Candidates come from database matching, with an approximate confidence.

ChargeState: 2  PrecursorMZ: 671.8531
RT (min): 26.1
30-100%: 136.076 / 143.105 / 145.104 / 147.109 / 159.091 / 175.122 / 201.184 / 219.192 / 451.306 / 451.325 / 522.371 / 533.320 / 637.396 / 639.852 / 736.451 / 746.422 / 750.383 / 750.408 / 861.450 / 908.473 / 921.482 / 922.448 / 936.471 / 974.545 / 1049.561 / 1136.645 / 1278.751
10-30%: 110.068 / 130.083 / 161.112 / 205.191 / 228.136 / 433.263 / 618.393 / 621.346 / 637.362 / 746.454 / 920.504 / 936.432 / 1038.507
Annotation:
- 175.122: y_1
- 533.320: b_2
- 746.422: y_6-64
- 861.450: y_7-64
Interpretation: [iTRAQ8plex]-LDEM[Oxidation]IVFR
Probability correct: 90%
Modified residues: an iTRAQ 8-plex tag on the N-terminus and oxidation on M4
Formula: C53[13C]7H99N14[15N]O17S
Calculated monoisotopic mass: 1341.7269 Da
Precursor error: -26.3 ppm
Cleavages seen: 2 of 7
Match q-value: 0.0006
Residues whose order the peaks leave open: L1-D2, E3-F7

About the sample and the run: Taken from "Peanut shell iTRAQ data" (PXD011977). The analysed material came from Arachis hypogaea. Sample details: run type: fraction series; material: shell; extract: high-pH reversed-phase peptide fraction; itraq channels: mixed treatment conditions. The protease used was trypsin. The data come from TripleTOF 5600.